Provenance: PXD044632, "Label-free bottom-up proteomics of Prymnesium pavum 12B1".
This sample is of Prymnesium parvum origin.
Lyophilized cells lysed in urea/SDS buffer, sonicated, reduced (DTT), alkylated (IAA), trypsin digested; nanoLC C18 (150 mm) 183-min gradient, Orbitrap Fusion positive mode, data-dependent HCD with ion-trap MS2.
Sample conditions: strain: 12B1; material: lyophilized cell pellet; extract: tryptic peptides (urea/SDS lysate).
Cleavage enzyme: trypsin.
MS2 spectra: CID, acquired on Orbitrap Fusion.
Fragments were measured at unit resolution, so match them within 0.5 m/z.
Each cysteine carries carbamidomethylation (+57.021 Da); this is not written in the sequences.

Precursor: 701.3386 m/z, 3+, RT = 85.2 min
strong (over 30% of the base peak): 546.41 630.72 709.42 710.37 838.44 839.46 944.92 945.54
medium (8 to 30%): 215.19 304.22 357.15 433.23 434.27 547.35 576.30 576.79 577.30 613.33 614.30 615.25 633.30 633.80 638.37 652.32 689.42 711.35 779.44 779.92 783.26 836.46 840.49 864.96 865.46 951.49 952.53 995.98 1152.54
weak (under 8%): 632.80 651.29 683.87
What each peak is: b(2) 215.19, y(2) 304.22, b(3)-H2O 357.15, y(3) 433.23, y(3) 13C 434.27, y(4) 546.41, b(9)^2 576.30, b(10)^2 632.80, b(5) 651.29, y(5) 709.42, b(6) 779.44, y(12)^2 783.26, y(6) 838.44, y(14)^2 944.92, y(7) 951.49
Match: ITCYLKEDQLEYLEER
Estimated confidence: 99%
Could also be: none found
Calculated mass: 2101.0038 Da
Explained intensity: 37%
Backbone bonds with an ion: 10 of 15
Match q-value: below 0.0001
Measured neutral mass: 2100.994 Da